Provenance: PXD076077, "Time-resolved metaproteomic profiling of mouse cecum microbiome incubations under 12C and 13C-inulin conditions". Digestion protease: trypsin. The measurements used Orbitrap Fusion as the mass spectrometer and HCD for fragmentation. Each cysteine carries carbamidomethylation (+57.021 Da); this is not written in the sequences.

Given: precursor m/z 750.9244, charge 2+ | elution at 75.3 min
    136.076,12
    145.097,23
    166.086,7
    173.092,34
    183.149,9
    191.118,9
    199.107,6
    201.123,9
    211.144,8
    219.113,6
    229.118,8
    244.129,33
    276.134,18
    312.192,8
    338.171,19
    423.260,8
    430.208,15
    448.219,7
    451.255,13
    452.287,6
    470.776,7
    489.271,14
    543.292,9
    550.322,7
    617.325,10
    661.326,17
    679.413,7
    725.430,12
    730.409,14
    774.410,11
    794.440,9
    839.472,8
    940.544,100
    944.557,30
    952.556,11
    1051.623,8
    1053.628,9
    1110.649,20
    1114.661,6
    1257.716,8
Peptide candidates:
#1 TAAFGLPILQNLDK (prob. 99%)
Modified residues: none; Formula: C69H113N17O20; Precursor error: -0.4 ppm; Bonds covered: 8 of 13; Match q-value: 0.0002; Observed mass: 1499.834 Da; Order not shown by the fragments: T1-A2, P7-I8, N11-K14
Peak annotations:
489.271	y4
617.325	y5 +Q
730.409	y6 +L
940.544	y8 +PI
470.776	y8++
1053.628	y9 +L
1110.649	y10 +G
1257.716	y11 +F
173.092	b2 +TA
244.129	b3 +A
448.219	b5 +FG
430.208	b5-H2O
543.292	b6-H2O
145.097	a2
183.149	internal LP-CO
191.118	internal AF-CO
201.123	internal LD-CO
211.144	internal LP
219.113	internal AF
229.118	internal LD
276.134	internal AFG
452.287	internal PILQ
679.413	internal PILQNL